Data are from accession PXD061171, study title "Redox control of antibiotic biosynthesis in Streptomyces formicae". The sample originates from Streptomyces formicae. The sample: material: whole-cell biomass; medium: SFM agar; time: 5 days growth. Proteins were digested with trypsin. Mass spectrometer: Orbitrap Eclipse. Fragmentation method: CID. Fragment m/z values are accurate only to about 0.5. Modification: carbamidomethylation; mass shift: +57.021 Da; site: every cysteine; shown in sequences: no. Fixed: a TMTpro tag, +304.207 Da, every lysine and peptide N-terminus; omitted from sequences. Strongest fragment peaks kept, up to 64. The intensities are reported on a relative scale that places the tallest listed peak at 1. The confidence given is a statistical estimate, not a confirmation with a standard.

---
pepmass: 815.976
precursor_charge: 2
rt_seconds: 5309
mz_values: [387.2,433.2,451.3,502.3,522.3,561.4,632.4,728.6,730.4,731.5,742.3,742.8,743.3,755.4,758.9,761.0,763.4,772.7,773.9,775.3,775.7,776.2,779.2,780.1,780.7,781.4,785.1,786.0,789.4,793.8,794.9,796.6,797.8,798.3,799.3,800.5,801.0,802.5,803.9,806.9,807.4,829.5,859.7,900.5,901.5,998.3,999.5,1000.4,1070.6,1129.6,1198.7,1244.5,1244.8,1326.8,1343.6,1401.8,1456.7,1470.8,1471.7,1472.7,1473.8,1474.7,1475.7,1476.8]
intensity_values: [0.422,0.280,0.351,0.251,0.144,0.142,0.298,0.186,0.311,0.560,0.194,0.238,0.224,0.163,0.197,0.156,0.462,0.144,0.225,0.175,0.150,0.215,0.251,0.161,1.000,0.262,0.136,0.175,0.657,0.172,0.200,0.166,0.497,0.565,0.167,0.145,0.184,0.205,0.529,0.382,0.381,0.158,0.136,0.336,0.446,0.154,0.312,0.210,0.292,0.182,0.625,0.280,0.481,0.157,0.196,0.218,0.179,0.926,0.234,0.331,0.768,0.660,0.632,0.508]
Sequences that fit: {"QQAVAVVEDVLR": "99%"}
PTMs: only the fixed ones; Formula: C65[13C]7H124N18[15N]2O22; Bond coverage: 10 of 11; Precursor neutral mass: 1629.937 Da
Identified fragments:
y3	387.2
y4	502.3
y6	730.4
y7	829.5
y8	900.5
y9	999.5
y10	1070.6
y11	1198.7
b1	433.2
b2	561.4
b3	632.4
b4	731.5
b5	802.5
b6	901.5
b8	1129.6
b10	1343.6
b11	1456.7
b10-17	1326.8
precursor-18^2	806.9
y9+i	1000.4